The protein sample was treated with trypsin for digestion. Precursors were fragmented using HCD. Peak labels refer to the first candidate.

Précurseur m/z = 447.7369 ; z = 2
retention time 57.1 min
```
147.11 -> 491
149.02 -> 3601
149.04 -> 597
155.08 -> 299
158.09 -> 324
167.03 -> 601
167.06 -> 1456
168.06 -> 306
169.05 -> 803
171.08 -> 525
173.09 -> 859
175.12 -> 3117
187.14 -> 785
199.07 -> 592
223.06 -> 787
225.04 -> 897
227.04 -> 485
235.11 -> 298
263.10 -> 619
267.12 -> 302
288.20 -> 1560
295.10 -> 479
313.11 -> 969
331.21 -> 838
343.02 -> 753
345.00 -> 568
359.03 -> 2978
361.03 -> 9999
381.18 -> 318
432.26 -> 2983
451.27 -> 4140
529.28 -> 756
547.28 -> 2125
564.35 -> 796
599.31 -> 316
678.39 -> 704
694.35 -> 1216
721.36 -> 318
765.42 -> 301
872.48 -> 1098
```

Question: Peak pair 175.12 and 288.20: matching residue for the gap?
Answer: Gap: 113.08 | Match: leucine or isoleucine (L/I) | Residue mass: 113.08

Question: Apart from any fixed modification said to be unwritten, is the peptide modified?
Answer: Nope.

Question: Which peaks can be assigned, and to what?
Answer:
175.12,y1
288.20,y2
451.27,y3
564.35,y4
678.39,y5
765.42,y6
158.09,y1-NH3
199.07,b2-H2O
313.11,b3-H2O

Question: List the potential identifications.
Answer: ESNIYIR (99%)

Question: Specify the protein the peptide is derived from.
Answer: HYDIN/VesB/CFA65-like Ig-like domain-containing protein (B9G79_03960, A0A1Z3N5U0, Bdellovibrio bacteriovorus), residues 117 to 123.

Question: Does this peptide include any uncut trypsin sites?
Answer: Zero.

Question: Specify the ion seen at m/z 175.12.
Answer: The ion observed at m/z 175.12 is y1. It represents the last residue (R), charge 1+.